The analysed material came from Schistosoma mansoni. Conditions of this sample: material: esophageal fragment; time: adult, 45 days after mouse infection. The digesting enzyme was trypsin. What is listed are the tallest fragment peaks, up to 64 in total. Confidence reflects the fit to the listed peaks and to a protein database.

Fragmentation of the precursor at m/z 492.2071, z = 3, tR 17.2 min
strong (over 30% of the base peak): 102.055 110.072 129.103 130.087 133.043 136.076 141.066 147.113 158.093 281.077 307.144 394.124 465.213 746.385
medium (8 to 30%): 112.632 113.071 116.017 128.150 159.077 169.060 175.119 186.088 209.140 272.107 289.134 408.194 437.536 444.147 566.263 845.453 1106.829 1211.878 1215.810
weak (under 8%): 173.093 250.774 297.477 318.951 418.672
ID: NAEC(cam)DRYTGTC(cam)K
How sure: 99%
Mods: carbamidomethylation on C4 and carbamidomethylation on C11
Molecular formula: C57H91N19O23S2
Intensity explained: 56%
Residues the ladder does not order: N1-A2, E3-Y7
Peaks accounted for:
a2+ 158.09
y1-H2O+ 129.10
immonium C(cam) 133.04
y2+ 307.14
y1+ 147.11
y1-NH3+ 130.09
immonium Y 136.08
immonium E 102.06
y4+ 465.21
y5+ 566.26
b2-NH3+ 169.06
b2+ 186.09
y3+ 408.19
y2-H2O+ 289.13